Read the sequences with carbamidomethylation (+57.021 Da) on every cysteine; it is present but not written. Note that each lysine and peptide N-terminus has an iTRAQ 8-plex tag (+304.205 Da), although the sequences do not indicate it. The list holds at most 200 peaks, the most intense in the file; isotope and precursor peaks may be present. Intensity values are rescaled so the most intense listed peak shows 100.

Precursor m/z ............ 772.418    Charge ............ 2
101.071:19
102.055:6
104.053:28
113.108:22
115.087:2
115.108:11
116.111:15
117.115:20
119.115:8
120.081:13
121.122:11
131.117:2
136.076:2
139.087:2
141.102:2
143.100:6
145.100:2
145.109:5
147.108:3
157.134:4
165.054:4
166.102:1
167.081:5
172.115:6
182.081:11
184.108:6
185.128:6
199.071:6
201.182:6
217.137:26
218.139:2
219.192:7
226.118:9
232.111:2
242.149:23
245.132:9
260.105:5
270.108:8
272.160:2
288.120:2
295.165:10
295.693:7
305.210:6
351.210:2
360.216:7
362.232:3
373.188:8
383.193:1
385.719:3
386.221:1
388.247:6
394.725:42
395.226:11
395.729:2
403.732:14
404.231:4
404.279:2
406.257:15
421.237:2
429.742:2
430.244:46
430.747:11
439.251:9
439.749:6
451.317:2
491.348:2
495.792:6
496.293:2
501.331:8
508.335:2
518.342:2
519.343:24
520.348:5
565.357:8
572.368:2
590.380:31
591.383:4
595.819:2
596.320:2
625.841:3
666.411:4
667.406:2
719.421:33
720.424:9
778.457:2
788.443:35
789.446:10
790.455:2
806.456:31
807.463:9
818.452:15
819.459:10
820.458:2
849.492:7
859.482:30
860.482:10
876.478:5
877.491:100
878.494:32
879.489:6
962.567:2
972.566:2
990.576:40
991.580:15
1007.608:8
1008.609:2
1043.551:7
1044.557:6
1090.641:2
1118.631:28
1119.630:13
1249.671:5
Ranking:
#1 TLAESALQMLY, probability 0.99
Monoisotopic mass: 1542.8270 Da
Bond coverage: 10 of 10
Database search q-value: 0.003
Residues whose order the peaks leave open: none
Matched peaks: imm. Q 101.071; imm. E 102.055; imm. M 104.053; tag reporter 113.108; tag reporter 115.108; tag reporter 116.111; tag reporter 117.115; tag reporter 119.115; tag reporter 121.122; imm. Y 136.076; internal LA-CO 157.134; y1+ 182.081; internal LA 185.128; internal ML-CO 217.137; internal ML-CO 13C 218.139; internal QM-CO 232.111; internal LQ 242.149; internal ML 245.132; internal QM 260.105; internal AES-H2O 270.108; internal SAL 272.160; internal AES 288.120; y2+ 295.165; tag ion 305.210; internal LQM 373.188; b1+ 406.257; a2+ 491.348; b2-H2O+ 501.331; b2+ 519.343; b2+ 13C 520.348; b3-H2O+ 572.368; b3+ 590.380; b3+ 13C 591.383; b4+ 719.421; b4+ 13C 720.424; a5+ 778.457; b5-H2O+ 788.443; b5-H2O+ 13C 789.446; b5-H2O+ 13C2 790.455; b5+ 806.456; b5+ 13C 807.463; a6+ 849.492; b6-H2O+ 859.482; b6-H2O+ 13C 860.482; b6+ 877.491; b6+ 13C 878.494; b7-H2O+ 972.566; b7+ 990.576; b7+ 13C 991.580; a8+ 1090.641; b8+ 1118.631; b8+ 13C 1119.630; b9+ 1249.671

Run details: Digestion enzyme: trypsin. Instrument for these spectra: Q Exactive.